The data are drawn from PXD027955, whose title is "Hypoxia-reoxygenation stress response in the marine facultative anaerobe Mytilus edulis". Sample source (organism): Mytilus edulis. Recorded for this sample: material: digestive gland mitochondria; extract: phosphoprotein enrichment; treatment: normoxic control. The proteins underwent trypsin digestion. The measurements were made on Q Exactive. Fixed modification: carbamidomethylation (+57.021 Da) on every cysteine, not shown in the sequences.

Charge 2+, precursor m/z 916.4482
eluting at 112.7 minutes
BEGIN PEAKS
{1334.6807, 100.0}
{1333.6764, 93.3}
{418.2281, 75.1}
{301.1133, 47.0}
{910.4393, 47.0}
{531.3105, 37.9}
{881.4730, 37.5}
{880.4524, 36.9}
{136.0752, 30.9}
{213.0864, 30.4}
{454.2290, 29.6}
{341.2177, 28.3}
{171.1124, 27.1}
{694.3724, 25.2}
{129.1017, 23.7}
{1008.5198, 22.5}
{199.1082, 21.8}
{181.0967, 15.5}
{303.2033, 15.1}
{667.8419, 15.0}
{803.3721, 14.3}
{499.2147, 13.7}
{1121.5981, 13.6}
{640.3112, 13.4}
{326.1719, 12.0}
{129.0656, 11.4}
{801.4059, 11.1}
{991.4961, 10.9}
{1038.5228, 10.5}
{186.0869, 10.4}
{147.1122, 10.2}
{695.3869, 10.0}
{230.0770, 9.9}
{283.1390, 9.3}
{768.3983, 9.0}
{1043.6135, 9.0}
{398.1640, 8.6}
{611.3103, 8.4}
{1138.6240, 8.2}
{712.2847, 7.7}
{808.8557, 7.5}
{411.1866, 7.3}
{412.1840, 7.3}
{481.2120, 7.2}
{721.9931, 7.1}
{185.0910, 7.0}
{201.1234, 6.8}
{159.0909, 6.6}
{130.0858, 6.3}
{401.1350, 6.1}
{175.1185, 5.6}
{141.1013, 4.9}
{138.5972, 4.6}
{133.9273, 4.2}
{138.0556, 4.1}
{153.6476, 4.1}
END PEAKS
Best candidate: AGGDPTPDIQWYIN[Deamidated]GVK [high, 99%]
Mods: deamidation on N14; Formula: C83H122N20O27; Mass error: +1.6 ppm; Matched intensity: 74%; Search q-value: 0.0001; Order taken from the database: A1-G2, P7-D8, G15-V16
Labelled peaks:
1334.6807,y11+ 13C
1333.6764,y11+
418.2281,y4+
301.1133,b4+
531.3105,y5+
880.4524,y7+
136.0752,Imm-Y
213.0864,internal DP
454.2290,internal PDIQ
171.1124,internal PT-CO
694.3724,y6+
129.1017,y1-H2O+
1008.5198,y8+
199.1082,internal PT
181.0967,internal PT-H2O
303.2033,y3+
803.3721,internal PDIQWY
499.2147,b6+
1121.5981,y9+
640.3112,internal PDIQW
326.1719,internal PDI
129.0656,b2+
991.4961,y8-NH3+
186.0869,b3+
147.1122,y1+
230.0770,internal GGD
398.1640,b5+
411.1866,internal DPTP
185.0910,internal DP-CO
159.0909,Imm-W
130.0858,y1-NH3+